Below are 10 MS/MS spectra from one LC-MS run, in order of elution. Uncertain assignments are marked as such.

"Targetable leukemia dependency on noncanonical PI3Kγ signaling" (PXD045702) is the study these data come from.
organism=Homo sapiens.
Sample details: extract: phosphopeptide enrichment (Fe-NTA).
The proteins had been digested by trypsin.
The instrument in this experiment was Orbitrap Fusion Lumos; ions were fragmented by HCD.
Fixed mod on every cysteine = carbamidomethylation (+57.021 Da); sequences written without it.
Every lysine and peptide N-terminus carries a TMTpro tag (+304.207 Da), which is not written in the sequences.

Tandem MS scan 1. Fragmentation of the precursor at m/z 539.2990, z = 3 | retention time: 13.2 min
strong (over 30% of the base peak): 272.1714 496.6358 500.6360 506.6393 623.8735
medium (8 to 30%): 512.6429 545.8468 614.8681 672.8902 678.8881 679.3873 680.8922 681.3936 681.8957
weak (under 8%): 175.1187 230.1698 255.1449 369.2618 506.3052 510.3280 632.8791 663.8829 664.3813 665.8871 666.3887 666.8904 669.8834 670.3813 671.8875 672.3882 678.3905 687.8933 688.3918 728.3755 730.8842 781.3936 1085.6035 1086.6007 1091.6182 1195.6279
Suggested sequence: KGPQASS(+79.97)PR
Certainty: 0.98
Chemical formula: C54[13C]14H117N16[15N]4O22P | Theoretical neutral mass: 1614.8740 Da | Precursor error: +0.7 ppm | Bond coverage: 5 of 8
Marked peaks: 175.12 is y1, 255.14 is y2-NH3, 272.17 is y2, 369.26 is b1 2+, 506.64 is parent-H3PO4 3+, 510.33 is b4 2+, 545.85 is b5 2+, 623.87 is b7-H3PO4 2+, 781.39 is y8-H3PO4

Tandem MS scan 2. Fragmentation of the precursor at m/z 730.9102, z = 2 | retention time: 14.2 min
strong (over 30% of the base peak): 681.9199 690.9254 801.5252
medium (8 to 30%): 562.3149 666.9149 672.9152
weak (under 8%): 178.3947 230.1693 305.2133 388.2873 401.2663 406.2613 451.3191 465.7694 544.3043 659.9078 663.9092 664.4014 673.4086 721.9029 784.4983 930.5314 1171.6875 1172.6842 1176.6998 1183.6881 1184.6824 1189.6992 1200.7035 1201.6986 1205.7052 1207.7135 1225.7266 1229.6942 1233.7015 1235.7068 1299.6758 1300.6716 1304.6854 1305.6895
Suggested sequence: TSS(+79.97)PPRK
Certainty: 0.85
Next best: TS(+79.97)SPPRK, probability 0.05
These differ only in where the modification sits.
Chemical formula: C48[13C]14H108N13[15N]4O20P | Theoretical neutral mass: 1459.8045 Da | Precursor error: +0.9 ppm | Bond coverage: 3 of 6
Marked peaks, assuming the first: 305.21 is tag ion, 401.27 is y4 2+, 406.26 is b1, 451.32 is y1, 562.31 is b3-H3PO4, 681.92 is parent-H3PO4 2+, 721.90 is parent-H2O 2+, 784.50 is y4-NH3, 801.53 is y4

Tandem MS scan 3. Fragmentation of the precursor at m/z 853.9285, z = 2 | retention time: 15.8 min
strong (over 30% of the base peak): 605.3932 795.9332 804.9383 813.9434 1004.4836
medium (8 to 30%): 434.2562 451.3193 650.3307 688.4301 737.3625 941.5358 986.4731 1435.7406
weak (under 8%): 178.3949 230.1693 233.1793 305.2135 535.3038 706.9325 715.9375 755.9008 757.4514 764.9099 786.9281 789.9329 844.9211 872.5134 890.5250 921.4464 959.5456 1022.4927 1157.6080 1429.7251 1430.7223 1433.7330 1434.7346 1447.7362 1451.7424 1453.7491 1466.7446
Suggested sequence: ETDSPST(+79.97)PGK
Certainty: 0.99
Chemical formula: C57[13C]14H118N13[15N]4O28P | Theoretical neutral mass: 1705.8421 Da | Precursor error: +0.2 ppm | Bond coverage: 7 of 9
Marked peaks: 305.21 is tag ion, 434.26 is b1, 451.32 is y1, 535.30 is b2, 605.39 is y3, 650.33 is b3, 688.43 is y4-H3PO4, 737.36 is b4, 804.94 is parent-H3PO4 2+, 844.92 is parent-H2O 2+, 872.51 is y6-H3PO4, 921.45 is b6, 959.55 is y7-H3PO4, 1004.48 is b7-H3PO4

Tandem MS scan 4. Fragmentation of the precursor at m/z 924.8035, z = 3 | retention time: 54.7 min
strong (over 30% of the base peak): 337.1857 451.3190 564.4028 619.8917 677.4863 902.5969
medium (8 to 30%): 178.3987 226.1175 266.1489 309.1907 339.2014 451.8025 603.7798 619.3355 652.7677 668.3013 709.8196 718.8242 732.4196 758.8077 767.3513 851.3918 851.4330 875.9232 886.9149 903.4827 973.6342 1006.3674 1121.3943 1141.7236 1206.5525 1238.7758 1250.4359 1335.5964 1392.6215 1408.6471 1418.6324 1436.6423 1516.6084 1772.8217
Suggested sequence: RESESES(+79.97)DETPPAAPQLIK
Certainty: 0.50
Next best: RESES(+79.97)ESDETPPAAPQLIK, probability 0.45; RES(+79.97)ESESDETPPAAPQLIK, probability 0.05
These differ only in where the modification sits.
Marked peaks, assuming the first: 226.12 is internal-PQ, 266.15 is internal-PPA, 337.19 is internal-PPAA, 339.20 is b3 2+, 451.32 is y1, 451.80 is y5 2+, 564.40 is y2, 603.78 is b8-H3PO4 2+, 619.89 is y9 2+, 652.77 is b8 2+, 668.30 is b9-H3PO4 2+, 677.49 is y3, 718.82 is b10-H3PO4 2+, 758.81 is b10-H2O 2+, 767.35 is b11-H3PO4 2+, 851.39 is b13-H3PO4 2+, 886.91 is b14-H3PO4 2+, 902.60 is y5, 973.63 is y6, 1141.72 is y8, 1206.55 is b8-H3PO4, 1238.78 is y9, 1335.60 is b9-H3PO4, 1436.64 is b10-H3PO4, 1516.61 is b10-H2O, 1772.82 is b14-H3PO4

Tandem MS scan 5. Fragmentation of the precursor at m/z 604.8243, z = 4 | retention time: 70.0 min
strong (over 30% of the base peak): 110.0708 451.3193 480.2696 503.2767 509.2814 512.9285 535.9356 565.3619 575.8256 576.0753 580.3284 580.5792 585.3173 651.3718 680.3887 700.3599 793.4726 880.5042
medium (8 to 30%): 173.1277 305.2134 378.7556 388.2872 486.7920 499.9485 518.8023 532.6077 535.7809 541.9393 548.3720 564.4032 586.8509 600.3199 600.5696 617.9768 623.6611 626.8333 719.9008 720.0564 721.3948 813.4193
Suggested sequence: LRLS(+79.97)TDTVEHSLDNK
Certainty: 0.95
Chemical formula: C88[13C]14H173N24[15N]4O36P | Theoretical neutral mass: 2415.2656 Da | Precursor error: +1.0 ppm | Bond coverage: 7 of 14
Marked peaks: 110.07 is immonium H, 305.21 is tag ion, 378.76 is b4-H3PO4 2+, 451.32 is y1, 486.79 is b6-H3PO4 2+, 509.28 is y6 2+, 512.93 is b10 3+, 535.78 is b6 2+, 541.94 is b11 3+, 565.36 is y2, 580.33 is parent-H3PO4 4+, 580.58 is parent-H3PO4 4+ isotope, 586.85 is b8-H3PO4 2+, 600.32 is parent-H2O 4+, 600.57 is parent-NH3 4+, 617.98 is b13 3+, 626.83 is b8-H2O 2+, 651.37 is b9-H3PO4 2+, 680.39 is y3, 700.36 is b9 2+, 719.90 is b10-H3PO4 2+, 793.47 is y4, 880.50 is y5

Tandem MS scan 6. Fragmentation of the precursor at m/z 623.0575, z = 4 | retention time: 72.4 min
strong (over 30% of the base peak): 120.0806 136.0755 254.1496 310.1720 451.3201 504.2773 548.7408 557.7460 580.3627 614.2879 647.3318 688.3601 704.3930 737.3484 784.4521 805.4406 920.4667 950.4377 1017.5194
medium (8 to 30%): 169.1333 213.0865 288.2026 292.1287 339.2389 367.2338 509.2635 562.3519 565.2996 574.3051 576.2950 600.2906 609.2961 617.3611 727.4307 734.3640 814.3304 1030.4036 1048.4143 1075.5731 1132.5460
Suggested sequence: SDS(+79.97)ASSEPVGIYQGFEK
Certainty: 0.85
Next best: S(+79.97)DSASSEPVGIYQGFEK, probability 0.15
These differ only in where the modification sits.
Chemical formula: C94[13C]14H168N21[15N]4O39P | Theoretical neutral mass: 2488.2020 Da | Precursor error: -0.4 ppm | Bond coverage: 6 of 16
Marked peaks, assuming the first: 120.08 is immonium F, 136.08 is immonium Y, 254.15 is internal-PVG, 367.23 is internal-PVGI, 451.32 is y1, 562.35 is y2-H2O, 576.30 is b3-H3PO4, 580.36 is y2, 647.33 is b4-H3PO4, 727.43 is y3, 734.36 is b5-H3PO4, 784.45 is y4, 814.33 is b5-H2O, 950.44 is b7-H3PO4, 1030.40 is b7-H2O, 1048.41 is b7, 1075.57 is y6

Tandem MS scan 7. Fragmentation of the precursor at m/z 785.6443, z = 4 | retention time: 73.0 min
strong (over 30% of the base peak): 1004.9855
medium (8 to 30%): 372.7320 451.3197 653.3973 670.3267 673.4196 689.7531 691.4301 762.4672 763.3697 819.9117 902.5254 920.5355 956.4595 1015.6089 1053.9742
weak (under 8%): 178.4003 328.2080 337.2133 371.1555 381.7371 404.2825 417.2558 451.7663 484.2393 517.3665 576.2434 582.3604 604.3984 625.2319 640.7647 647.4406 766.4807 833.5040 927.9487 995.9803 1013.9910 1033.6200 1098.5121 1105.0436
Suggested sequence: VLSSAASLPGSELPSSRPEGSQGGELS(+79.97)R
Certainty: 0.35
Next best: VLSSAASLPGSELPSSRPEGS(+79.97)QGGELSR, probability 0.30; VLSSAASLPGSELPSS(+79.97)RPEGSQGGELSR, probability 0.10; VLSSAASLPGSELPS(+79.97)SRPEGSQGGELSR, probability 0.10
These differ only in where the modification sits.
Marked peaks, assuming the first: 371.16 is internal-PGSE, 404.28 is b1, 484.24 is internal-PGSEL, 517.37 is b2, 604.40 is b3, 673.42 is b4-H2O, 691.43 is b4, 762.47 is b5, 763.37 is y15-H3PO4 2+, 819.91 is y16-H3PO4 2+, 833.50 is b6, 902.53 is b7-H2O, 920.54 is b7, 927.95 is y18-H3PO4 2+, 956.46 is y19-H3PO4 2+, 1004.99 is y20-H3PO4 2+, 1015.61 is b8-H2O, 1033.62 is b8, 1053.97 is y20 2+, 1098.51 is y11-H3PO4, 1105.04 is y22-H3PO4 2+

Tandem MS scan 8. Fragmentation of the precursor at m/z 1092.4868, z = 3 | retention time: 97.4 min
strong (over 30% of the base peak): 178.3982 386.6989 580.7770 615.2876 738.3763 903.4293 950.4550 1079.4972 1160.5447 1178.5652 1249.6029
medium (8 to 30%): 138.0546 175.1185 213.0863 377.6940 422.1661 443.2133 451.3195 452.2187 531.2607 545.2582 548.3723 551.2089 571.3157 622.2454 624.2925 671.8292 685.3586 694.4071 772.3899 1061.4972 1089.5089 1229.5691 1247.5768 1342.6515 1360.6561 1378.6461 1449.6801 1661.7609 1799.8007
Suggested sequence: EHNSMWASLSS(+79.97)PDAEAVEPDFSSIER
Certainty: 0.85
Next best: EHNSMWASLS(+79.97)SPDAEAVEPDFSSIER, probability 0.10
These differ only in where the modification sits.
Chemical formula: C131[13C]7H209N34[15N]2O52PS | Theoretical neutral mass: 3274.4450 Da | Precursor error: -2.0 ppm | Bond coverage: 17 of 25
Marked peaks, assuming the first: 175.12 is y1, 213.09 is internal-PD, 377.69 is b4-H2O 2+, 386.70 is b4 2+, 443.21 is b5-H2O 2+, 452.22 is b5 2+, 545.26 is b6 2+, 571.32 is b2, 580.78 is b7 2+, 615.29 is b8-H2O 2+, 624.29 is b8 2+, 671.83 is b9-H2O 2+, 685.36 is b3, 738.38 is y6, 772.39 is b4, 903.43 is b5, 950.46 is y8, 1061.50 is y9-H2O, 1079.50 is y9, 1089.51 is b6, 1160.54 is b7, 1178.57 is y10, 1229.57 is b8-H2O, 1247.58 is b8, 1249.60 is y11, 1342.65 is b9-H2O, 1360.66 is b9, 1378.65 is y12, 1449.68 is y13, 1661.76 is y15

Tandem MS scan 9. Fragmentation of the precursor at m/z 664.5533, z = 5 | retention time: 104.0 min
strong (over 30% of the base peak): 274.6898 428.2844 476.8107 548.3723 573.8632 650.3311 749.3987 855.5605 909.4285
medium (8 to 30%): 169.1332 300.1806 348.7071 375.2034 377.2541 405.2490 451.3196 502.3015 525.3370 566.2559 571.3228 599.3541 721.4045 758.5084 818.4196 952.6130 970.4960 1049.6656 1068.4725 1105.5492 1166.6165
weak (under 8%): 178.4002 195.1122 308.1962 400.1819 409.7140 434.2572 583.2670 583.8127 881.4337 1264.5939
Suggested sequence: ESEVCPVPTNS(+79.97)PSPPPLPPPPPLPK
Certainty: 0.50
Next best: ESEVCPVPTNSPS(+79.97)PPPLPPPPPLPK, probability 0.45; ESEVCPVPT(+79.97)NSPSPPPLPPPPPLPK, probability 0.05
These differ only in where the modification sits.
Marked peaks, assuming the first: 195.11 is internal-PP, 274.69 is y2 2+, 308.20 is internal-PPL, 405.25 is internal-PPPL, 428.28 is y5 2+, 434.26 is b1, 451.32 is y1, 476.81 is y6 2+, 502.30 is internal-PPPLP, 525.34 is y7 2+, 548.37 is y2, 573.86 is y8 2+, 599.35 is internal-PPPLPP, 650.33 is b3, 721.40 is a4, 749.40 is b4, 758.51 is y4, 855.56 is y5, 881.43 is a5, 909.43 is b5, 952.61 is y6, 1049.67 is y7, 1105.55 is b7

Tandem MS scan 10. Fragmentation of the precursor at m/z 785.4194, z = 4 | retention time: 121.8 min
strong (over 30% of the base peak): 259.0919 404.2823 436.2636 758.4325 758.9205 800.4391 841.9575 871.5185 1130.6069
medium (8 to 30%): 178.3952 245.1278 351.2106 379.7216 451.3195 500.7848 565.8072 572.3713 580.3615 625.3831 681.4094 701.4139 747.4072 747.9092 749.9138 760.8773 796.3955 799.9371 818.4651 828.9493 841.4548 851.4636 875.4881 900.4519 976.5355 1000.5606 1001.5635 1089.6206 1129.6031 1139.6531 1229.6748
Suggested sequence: VPAEGLEEVLTT(+79.97)PETVLTGHTEK
Certainty: 0.70
Next best: VPAEGLEEVLTTPET(+79.97)VLTGHTEK, probability 0.20
These differ only in where the modification sits.
Marked peaks, assuming the first: 259.09 is internal-EE, 404.28 is b1, 451.32 is y1, 572.37 is b3, 580.36 is y2, 681.41 is y3, 701.41 is b4, 758.43 is b5, 799.94 is y12-H3PO4 2+, 818.47 is y4, 871.52 is b6, 875.49 is y5, 976.54 is y6, 1000.56 is b7, 1001.56 is b7 isotope, 1089.62 is y7, 1129.60 is b8, 1130.61 is b8 isotope